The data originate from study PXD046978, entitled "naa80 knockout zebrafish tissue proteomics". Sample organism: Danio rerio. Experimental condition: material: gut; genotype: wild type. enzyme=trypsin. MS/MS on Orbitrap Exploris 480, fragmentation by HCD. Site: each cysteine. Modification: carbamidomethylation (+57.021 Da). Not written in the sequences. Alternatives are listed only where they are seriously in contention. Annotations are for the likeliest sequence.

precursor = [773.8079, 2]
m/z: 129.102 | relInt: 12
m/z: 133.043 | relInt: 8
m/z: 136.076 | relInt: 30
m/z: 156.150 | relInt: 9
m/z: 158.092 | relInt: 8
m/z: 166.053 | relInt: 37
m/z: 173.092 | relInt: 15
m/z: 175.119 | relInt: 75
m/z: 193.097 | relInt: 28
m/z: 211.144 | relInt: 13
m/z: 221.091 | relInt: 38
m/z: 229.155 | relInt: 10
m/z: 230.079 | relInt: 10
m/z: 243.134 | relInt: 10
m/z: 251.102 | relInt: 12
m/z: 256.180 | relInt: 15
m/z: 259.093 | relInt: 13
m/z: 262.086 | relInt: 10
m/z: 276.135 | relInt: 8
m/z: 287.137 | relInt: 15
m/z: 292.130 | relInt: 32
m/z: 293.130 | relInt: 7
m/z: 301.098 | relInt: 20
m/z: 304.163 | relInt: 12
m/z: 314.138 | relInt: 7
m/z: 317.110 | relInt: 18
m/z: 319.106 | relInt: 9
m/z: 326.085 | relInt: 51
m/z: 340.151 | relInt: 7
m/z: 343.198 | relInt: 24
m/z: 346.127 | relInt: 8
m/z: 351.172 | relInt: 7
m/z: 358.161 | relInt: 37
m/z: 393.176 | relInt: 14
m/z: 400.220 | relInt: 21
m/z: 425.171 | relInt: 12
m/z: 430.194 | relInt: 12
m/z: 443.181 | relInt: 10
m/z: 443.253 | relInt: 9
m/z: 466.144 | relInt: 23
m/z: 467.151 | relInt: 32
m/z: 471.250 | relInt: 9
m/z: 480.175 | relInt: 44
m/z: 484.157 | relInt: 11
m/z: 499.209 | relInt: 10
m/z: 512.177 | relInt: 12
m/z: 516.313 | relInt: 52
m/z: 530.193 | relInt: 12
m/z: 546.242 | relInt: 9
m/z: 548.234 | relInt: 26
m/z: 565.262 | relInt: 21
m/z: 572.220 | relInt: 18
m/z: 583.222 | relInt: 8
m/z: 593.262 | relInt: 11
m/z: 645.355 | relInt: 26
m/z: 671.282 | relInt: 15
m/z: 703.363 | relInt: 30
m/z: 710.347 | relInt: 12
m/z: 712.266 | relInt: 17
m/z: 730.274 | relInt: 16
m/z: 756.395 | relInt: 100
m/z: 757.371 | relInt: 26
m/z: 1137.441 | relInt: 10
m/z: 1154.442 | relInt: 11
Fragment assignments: 166.053: y1 +M[+15.9949]; 326.085: y2 +C; 484.157: y4 +GT; 583.222: y5 +V; 712.266: y6 +E; 1154.442: y10; 221.091: b2 +GY; 292.130: b3 +A; 393.176: b4 +T; 262.086: y2-CH4SO; 466.144: y4-H2O; 193.097: a2; 301.098: internal-GTC-H2O; 319.106: internal-GTC; 340.151: internal-EEV-H2O; 346.127: internal-SEE; 358.161: internal-EEV; 443.181: internal-PSEE; 572.220: internal-PSEEE; 133.043: immonium C(cam); 136.076: immonium Y
Sequence: GYATPSEEEVGTCM[+15.9949] (confidence 99%)
Calculated mass: 1545.5963 Da
Intensity explained: 34%
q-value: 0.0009
Species: Danio rerio
Order taken from the database: G1-Y2, P5-E8, G11-T12